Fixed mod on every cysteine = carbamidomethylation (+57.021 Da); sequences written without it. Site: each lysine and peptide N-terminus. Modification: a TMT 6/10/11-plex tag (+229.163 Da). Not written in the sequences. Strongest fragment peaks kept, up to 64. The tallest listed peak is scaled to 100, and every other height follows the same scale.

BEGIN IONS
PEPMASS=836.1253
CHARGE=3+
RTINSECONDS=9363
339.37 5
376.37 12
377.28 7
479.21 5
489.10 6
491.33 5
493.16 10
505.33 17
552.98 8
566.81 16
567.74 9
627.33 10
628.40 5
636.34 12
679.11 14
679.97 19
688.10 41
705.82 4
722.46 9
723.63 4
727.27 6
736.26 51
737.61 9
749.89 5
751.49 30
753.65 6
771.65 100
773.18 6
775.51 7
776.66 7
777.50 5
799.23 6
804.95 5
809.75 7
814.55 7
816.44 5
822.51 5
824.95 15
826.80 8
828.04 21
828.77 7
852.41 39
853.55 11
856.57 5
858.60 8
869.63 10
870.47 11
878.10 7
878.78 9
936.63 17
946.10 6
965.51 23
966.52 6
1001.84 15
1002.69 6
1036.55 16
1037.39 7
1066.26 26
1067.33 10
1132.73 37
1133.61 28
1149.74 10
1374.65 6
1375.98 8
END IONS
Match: FHLPNFFPQLALTDMEK
Confidence: 0.99
Elemental formula: C113[13C]8H182N24[15N]2O29S
Monoisotopic mass: 2505.3496 Da
Precursor error: +1.8 ppm
Intensity explained: 67%
Protein match: Nucleolar protein 56 (PAPYR_10545, A0ABQ8UBD6)
Organism: Paratrimastix pyriformis
Precursor neutral mass: 2505.354 Da
Order taken from the database: H2-L3, P4-F6, P8-Q9
Matched peaks: y2 at 505.33, y3 at 636.34, y4 at 751.49, y5 at 852.41, y6 at 965.51, y7 at 1036.55, y8 at 1149.74, y10 at 1374.65, y10++ at 688.10, b1 at 377.28, b3 at 627.33, b6++ at 493.16, b7 at 1132.73, b10++ at 736.26, b11++ at 771.65, b12++ at 828.04, b13++ at 878.78, b15++ at 1001.84, b16++ at 1066.26, b13-H2O++ at 869.63, y1 or y4++ at 376.37, y10-H2O++ or b9++ at 679.11, b3 isotope at 628.40, y5 isotope at 853.55, y6 isotope at 966.52, y7 isotope at 1037.39, b7 isotope at 1133.61

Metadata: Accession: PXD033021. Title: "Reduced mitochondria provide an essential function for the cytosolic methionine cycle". The analysed material came from Paratrimastix pyriformis. Sample conditions: material: cells; tmt channels: differential centrifugation subcellular fractions (LOPIT). Enzyme used for proteolysis: trypsin. Recorded with CID fragmentation (instrument: Orbitrap Fusion). Low-resolution MS/MS; allow 0.5 m/z on fragment masses.